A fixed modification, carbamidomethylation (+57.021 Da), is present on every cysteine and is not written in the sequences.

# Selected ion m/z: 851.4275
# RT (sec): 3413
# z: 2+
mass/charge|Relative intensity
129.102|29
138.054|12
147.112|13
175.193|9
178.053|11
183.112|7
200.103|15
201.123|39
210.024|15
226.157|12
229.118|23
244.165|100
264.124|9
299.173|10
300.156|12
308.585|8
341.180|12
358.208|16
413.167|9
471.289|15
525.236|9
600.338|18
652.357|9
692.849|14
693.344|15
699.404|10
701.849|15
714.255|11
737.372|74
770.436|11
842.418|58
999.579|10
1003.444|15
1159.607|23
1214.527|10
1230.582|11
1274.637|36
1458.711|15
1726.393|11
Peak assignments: 147.112 y1; 244.165 y2; 358.208 y3; 471.289 y4; 600.338 y5; 699.404 y6; 770.436 y7; 999.579 y9; 1159.607 y10; 1274.637 y11; 701.849 y12^2+; 737.372 y13^2+; 229.118 b2; 300.156 b3; 1003.444 b9; 1458.711 b13; 129.102 y1-H2O; 226.157 y2-H2O; 341.180 y3-NH3; 692.849 y12-H2O^2+; 693.344 y12-NH3^2+; 525.236 b5-H2O; 1214.527 b11-NH3; 201.123 a2; 842.418 precursor-H2O^2+; 200.103 internal AQ; 299.173 internal VAQ
Candidates: {"EVAQDCTKAVELNPK": "near certain"}
Chemical formula: C71H120N20O26S; Precursor mass error: +0.1 ppm; Explained intensity: 84%; Bond coverage: 12 of 14; Measured neutral mass: 1700.840 Da

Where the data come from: Organisms in this study: Homo sapiens and Mus musculus. The protease here was trypsin. The experiment used Q Exactive as its mass spectrometer.